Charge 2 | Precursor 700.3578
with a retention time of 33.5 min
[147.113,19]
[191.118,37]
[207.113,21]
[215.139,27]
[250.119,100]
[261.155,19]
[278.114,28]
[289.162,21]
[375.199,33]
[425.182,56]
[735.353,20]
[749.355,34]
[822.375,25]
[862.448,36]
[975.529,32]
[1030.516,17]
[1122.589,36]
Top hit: NYFLIC[Carbamidomethyl]TLNNK (prob. 0.99)
Modifications: carbamidomethylation on C6
Formula: C63H98N16O18S
Theoretical neutral mass: 1398.6966 Da
Mass error: +3.2 ppm
Bond coverage: 7 of 10
Fragment ions: 147.113 y(1); 215.139 internal TL; 250.119 a(2); 261.155 y(2); 278.114 b(2); 375.199 y(3); 425.182 b(3); 749.355 y(6); 862.448 y(7); 975.529 y(8); 1122.589 y(9)

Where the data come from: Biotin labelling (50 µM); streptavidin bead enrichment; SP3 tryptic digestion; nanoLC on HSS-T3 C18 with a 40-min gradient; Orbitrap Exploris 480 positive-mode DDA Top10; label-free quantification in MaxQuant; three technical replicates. The sample: organism: Plasmodium falciparum; strain: NF54; extract: streptavidin pull-down of biotinylated proteins; method: nanoLC-MS/MS Orbitrap Exploris 480 DDA positive mode. The protein sample was treated with trypsin for digestion. Fragmented by HCD.